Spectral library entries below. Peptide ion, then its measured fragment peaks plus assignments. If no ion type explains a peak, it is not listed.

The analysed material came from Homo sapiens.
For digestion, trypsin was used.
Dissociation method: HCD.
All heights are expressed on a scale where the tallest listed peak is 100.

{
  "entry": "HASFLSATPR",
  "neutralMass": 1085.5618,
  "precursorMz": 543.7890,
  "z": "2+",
  "mass_to_charge": [878.473, 209.104, 949.505, 110.072, 181.109, 791.445, 534.786, 531.288, 644.376, 255.145],
  "intensity": [100, 98, 65, 57, 32, 31, 28, 20, 9, 7],
  "label": ["y8", "b2", "y9", "H immonium", "a2", "y7", "p-H2O²⁺", "y5", "y6", "y2-NH3"]
}
Estimated confidence: 0.99

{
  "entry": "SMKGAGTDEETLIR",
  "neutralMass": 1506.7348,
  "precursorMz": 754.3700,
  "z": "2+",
  "mass_to_charge": [1161.578, 1033.520, 175.119, 645.339, 760.421, 191.085, 1104.545, 404.198, 976.488, 875.450, 386.187, 745.368, 502.332, 636.823, 475.235, 631.378, 158.093],
  "intensity": [100, 51, 40, 33, 28, 23, 20, 17, 16, 14, 9, 8, 8, 7, 7, 7, 6],
  "label": ["y11", "y9", "y1", "y12²⁺", "y6", "a2", "y10", "b4", "y8", "y7", "b4-H2O", "p-H2O²⁺", "y4", "y12-NH3²⁺", "b5", "y5", "y1-NH3"]
}
Estimated confidence: 0.90